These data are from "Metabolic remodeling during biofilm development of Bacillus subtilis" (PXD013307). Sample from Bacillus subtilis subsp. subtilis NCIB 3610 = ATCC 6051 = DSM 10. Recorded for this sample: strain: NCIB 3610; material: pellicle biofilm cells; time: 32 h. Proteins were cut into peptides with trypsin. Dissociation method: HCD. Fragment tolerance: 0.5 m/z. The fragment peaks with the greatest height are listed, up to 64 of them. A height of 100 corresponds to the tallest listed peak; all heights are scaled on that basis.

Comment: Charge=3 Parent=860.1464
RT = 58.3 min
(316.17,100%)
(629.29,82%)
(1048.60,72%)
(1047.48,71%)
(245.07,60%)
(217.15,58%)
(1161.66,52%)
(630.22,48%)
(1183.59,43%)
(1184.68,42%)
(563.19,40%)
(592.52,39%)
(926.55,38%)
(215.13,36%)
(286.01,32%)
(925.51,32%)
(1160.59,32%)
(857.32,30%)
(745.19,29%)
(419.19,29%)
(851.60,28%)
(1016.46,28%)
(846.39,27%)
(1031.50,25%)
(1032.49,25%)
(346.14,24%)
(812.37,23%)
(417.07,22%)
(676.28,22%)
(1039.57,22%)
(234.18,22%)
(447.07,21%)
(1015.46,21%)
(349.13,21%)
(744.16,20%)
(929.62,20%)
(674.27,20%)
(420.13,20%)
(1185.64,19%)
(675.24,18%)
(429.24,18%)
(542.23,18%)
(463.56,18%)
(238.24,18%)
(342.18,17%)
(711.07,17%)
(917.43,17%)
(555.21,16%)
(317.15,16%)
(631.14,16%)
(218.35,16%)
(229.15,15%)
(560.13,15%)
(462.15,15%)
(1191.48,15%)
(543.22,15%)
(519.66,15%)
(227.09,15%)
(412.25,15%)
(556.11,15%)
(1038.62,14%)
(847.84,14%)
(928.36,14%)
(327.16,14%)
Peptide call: TLAMKPAVLLLDEPASALDPISNAK (confidence 0.99)
Monoisotopic mass: 2577.4088 Da
Mass error: +3.3 ppm
Bond coverage: 12 of 24
From protein: Phosphate import ATP-binding protein PstB 2 (pstB2, P46341)
Position in protein: 179-203
Protein's organism: Bacillus subtilis
Order not shown by the fragments: T1-L2, K5-V8, L11-E13, P14-A15, L18-D19, P20-I21, S22-K25
Marked peaks:
(316.17,100%) ?
(629.29,82%) y6
(1048.60,72%) ?
(1047.48,71%) ?
(245.07,60%) ?
(217.15,58%) ?
(1161.66,52%) ?
(630.22,48%) ?
(1183.59,43%) y12
(1184.68,42%) ?
(563.19,40%) ?
(592.52,39%) y12++
(926.55,38%) ?
(215.13,36%) b2
(286.01,32%) b3
(925.51,32%) b9
(1160.59,32%) ?
(857.32,30%) y8
(745.19,29%) ?
(419.19,29%) y4
(851.60,28%) ?
(1016.46,28%) ?
(846.39,27%) ?
(1031.50,25%) ?
(1032.49,25%) ?
(346.14,24%) ?
(812.37,23%) b8
(417.07,22%) b4
(676.28,22%) ?
(1039.57,22%) ?
(234.18,22%) ?
(447.07,21%) ?
(1015.46,21%) y10
(349.13,21%) ?
(744.16,20%) ?
(929.62,20%) ?
(674.27,20%) ?
(420.13,20%) ?
(1185.64,19%) ?
(675.24,18%) ?
(429.24,18%) y8++
(542.23,18%) ?
(463.56,18%) ?
(238.24,18%) ?
(342.18,17%) ?
(711.07,17%) ?
(917.43,17%) ?
(555.21,16%) ?
(317.15,16%) ?
(631.14,16%) ?
(218.35,16%) ?
(229.15,15%) ?
(560.13,15%) ?
(462.15,15%) ?
(1191.48,15%) ?
(543.22,15%) ?
(519.66,15%) ?
(227.09,15%) ?
(412.25,15%) ?
(556.11,15%) ?
(1038.62,14%) b10
(847.84,14%) ?
(928.36,14%) y9
(327.16,14%) ?